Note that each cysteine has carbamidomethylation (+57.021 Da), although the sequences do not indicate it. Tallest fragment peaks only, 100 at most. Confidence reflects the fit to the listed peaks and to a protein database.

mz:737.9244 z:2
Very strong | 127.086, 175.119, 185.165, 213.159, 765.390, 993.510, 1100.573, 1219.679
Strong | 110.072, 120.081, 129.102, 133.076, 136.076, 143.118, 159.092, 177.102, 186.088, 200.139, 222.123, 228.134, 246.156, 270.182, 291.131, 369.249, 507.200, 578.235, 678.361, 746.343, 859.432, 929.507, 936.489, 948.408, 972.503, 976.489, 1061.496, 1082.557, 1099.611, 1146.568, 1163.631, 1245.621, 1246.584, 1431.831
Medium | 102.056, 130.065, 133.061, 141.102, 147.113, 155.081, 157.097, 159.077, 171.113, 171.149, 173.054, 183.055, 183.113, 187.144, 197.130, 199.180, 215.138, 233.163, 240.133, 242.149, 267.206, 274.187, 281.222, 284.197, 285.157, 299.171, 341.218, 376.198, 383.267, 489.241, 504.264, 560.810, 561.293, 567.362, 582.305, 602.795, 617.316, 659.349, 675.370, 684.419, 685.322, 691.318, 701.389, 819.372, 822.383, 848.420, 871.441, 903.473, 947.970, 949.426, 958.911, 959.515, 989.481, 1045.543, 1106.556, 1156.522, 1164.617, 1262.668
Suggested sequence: IVVGLGK(+43.01)SGM(+15.99)SLVR 90%
Modified residues: carbamylation on K7 and oxidation on M10
Formula: C63H115N19O19S
Mass error: +0.3 ppm
Organism: Pseudomonas aeruginosa
Observed mass: 1473.834 Da
Residues whose order the peaks leave open: I1-V2, G9-L12
Peak assignments: [(213.159, "b2"), (765.390, "y7"), (993.510, "y9"), (175.119, "y1"), (185.165, "a2"), (228.134, "int. GLG"), (976.489, "y9-NH3"), (678.361, "y6"), (1163.631, "y11"), (936.489, "y8"), (369.249, "b4"), (270.182, "int. VGL"), (701.389, "y7-CH4SO"), (582.305, "y11++"), (274.187, "y2")]

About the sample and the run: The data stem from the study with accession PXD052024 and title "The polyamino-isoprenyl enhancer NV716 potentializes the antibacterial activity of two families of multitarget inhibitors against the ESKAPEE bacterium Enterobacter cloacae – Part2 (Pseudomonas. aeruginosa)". The sample analysed here came from Pseudomonas aeruginosa BWHPSA046. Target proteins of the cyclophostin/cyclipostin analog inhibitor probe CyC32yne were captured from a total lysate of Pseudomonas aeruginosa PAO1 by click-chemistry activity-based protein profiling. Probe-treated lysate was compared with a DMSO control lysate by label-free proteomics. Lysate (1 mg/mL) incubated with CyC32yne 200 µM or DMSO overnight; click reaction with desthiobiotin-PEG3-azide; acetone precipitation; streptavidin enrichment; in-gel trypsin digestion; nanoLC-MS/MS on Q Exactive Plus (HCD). Conditions of this sample: strain: PAO1; material: total cell lysate; extract: streptavidin enrichment of desthiobiotin-clicked proteins. The protease here was trypsin. The peptides were measured on Q Exactive Plus. Peaks come from MaxQuant's processed lists, in which most multiply charged fragments are given as 1+.